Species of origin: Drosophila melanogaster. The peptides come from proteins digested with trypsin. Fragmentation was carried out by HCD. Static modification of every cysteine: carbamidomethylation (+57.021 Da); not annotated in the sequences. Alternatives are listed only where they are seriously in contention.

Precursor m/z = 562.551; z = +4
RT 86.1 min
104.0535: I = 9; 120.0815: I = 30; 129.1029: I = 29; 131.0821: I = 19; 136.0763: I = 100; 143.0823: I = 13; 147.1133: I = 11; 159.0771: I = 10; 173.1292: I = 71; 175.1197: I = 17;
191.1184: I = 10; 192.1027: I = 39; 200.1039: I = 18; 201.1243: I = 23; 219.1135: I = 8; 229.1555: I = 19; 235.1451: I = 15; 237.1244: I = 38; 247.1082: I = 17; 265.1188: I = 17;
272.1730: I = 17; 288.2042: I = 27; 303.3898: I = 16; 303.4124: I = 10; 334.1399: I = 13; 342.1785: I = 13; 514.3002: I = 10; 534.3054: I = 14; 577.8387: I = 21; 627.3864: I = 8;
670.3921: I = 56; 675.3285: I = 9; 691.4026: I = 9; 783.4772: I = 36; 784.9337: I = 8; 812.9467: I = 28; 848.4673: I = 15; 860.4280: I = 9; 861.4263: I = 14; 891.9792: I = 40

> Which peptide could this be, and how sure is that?
YTSLSAGGENLAGKDRPLEIR
Assignment confidence: 99%

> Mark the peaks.
int. SA-CO 131.0821 | immonium Y 136.0763 | int. SA 159.0771 | int. SL-CO 173.1292 | y1+ 175.1197 | int. SL 201.1243 | a2+ 237.1244 | b2-H2O+ 247.1082 | b2+ 265.1188 | y2+ 288.2042 | b3-H2O+ 334.1399 | y10++ 577.8387 | y5+ 627.3864 | y12++ 691.4026 | y15++ 812.9467 | y16++ 848.4673 | y17++ 891.9792

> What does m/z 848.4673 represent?
The ion observed at m/z 848.4673 is y16++. It represents the last 16 residues (AGGENLAGKDRPLEIR), charge 2+.

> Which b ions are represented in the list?
b2.